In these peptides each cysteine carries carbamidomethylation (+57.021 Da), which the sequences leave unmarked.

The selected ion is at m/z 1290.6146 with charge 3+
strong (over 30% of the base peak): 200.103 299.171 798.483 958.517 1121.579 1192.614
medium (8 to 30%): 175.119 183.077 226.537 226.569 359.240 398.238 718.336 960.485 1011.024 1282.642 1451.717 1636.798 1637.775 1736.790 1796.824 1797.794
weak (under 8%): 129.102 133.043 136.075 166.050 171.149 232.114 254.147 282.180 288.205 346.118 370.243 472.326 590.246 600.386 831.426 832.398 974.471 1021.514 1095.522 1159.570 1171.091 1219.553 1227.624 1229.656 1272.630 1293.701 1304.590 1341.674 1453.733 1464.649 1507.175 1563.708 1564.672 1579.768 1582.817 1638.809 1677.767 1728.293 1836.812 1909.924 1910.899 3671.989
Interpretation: AQVVPSFEEKLENTECVLCGQCVAYCPTGALAIR
Est. probability: 0.99
Close rivals: nothing close
PTMs: only the fixed ones
Molecular formula: C165H265N45O54S4
Calculated mass: 3868.8256 Da
Error: -0.9 ppm
Matched intensity: 68%
Bonds covered: 17 of 33
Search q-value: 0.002
From protein: Hydrogenase, Fe-only (Ferpe_0862, H9UBT3)
Position in protein: 172-205
Order not shown by the fragments: A1-Q2, P5-V17, C22-V23, P27-T28, G29-A30
Assignments:
- 175.12: y(1)
- 288.21: y(2)
- 359.24: y(3)
- 472.33: y(4)
- 600.39: y(6)
- 798.48: y(8)
- 958.52: y(9)
- 1121.58: y(10)
- 1192.61: y(11)
- 1451.72: y(13)
- 1579.77: y(14)
- 1636.80: y(15)
- 1796.82: y(16)
- 1909.92: y(17)
- 1736.79: y(30)(2+)
- 200.10: b(2)
- 299.17: b(3)
- 398.24: b(4)
- 1728.29: y(30)-NH3(2+)
- 183.08: b(2)-NH3
- 1453.73: b(13)-H2O
- 370.24: a(4)
- 346.12: CGQ internal
- 590.25: PSFEE internal
- 718.34: PSFEEK internal
- 133.04: immonium C(cam)
- 136.08: immonium Y

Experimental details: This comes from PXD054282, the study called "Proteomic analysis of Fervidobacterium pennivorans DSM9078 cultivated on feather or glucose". The sample originates from Fervidobacterium pennivorans DSM 9078. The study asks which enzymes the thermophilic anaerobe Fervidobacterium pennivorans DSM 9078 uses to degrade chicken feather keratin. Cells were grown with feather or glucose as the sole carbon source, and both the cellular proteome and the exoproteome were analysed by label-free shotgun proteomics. Experimental condition: strain: DSM 9078; genome: CP003260. Proteins were cut into peptides with trypsin. Data acquired on Orbitrap Exploris 480.